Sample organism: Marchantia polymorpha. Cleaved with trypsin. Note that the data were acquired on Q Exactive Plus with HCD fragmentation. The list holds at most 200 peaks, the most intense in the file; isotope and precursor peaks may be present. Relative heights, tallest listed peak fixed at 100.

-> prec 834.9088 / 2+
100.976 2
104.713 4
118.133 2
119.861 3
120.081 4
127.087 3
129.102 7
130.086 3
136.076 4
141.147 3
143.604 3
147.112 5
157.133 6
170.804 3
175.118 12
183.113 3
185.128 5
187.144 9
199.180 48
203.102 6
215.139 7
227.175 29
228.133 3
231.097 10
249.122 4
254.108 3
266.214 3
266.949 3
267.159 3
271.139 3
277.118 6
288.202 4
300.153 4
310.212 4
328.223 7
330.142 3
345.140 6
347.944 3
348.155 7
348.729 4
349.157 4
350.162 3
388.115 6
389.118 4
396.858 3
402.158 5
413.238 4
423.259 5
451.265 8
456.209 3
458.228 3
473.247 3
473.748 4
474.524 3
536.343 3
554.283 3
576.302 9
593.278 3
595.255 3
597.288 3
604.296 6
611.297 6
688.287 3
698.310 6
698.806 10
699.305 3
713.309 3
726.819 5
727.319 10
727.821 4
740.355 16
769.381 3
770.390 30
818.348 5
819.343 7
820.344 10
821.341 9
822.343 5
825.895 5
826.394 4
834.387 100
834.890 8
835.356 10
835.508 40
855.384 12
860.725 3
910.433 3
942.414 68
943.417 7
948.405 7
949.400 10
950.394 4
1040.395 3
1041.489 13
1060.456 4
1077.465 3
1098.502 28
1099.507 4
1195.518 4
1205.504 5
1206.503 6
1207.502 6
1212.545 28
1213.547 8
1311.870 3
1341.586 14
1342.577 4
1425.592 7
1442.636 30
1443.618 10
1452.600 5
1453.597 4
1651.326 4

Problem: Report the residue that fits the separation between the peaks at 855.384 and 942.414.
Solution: Taking the difference yields 87.030, in agreement with serine (S), residue mass 87.032.

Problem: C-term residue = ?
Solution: Arginine, i.e. R.

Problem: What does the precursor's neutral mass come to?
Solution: Result 1667.803 Da; calc: (m/z − 1.00728) × 2.

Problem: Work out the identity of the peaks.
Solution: 136.076 = imm(Y); 175.118 = y1; 187.144 = internal IT-CO; 199.180 = a2; 203.102 = internal TE-CO; 215.139 = internal IT; 227.175 = b2; 231.097 = internal TE; 271.139 = internal NGV; 288.202 = y2; 310.212 = b3-H2O; 328.223 = b3; 345.140 = internal TEN; 402.158 = internal TENG; 451.265 = y3; 554.283 = b5-NH3; 611.297 = b6-NH3; 713.309 = y13-NH3++; 740.355 = y6; 825.895 = p-H2O++; 826.394 = p-H2O++ isotope; 855.384 = y7; 942.414 = y8; 943.417 = y8 isotope; 1041.489 = y9; 1098.502 = y10; 1099.507 = y10 isotope; 1195.518 = y11-NH3; 1212.545 = y11; 1213.547 = y11 isotope; 1341.586 = y12; 1442.636 = y13

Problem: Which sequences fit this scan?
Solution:
#1 IITENGVSDSSDYIR (prob. 0.99)

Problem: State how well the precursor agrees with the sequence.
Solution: Calculated m/z 834.9074 implies an error of +1.7 ppm.

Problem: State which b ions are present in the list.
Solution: b2 and b3.

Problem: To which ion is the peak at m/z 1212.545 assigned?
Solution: mz=1212.545; ion=y11; description=the last 11 residues (NGVSDSSDYIR), charge 1+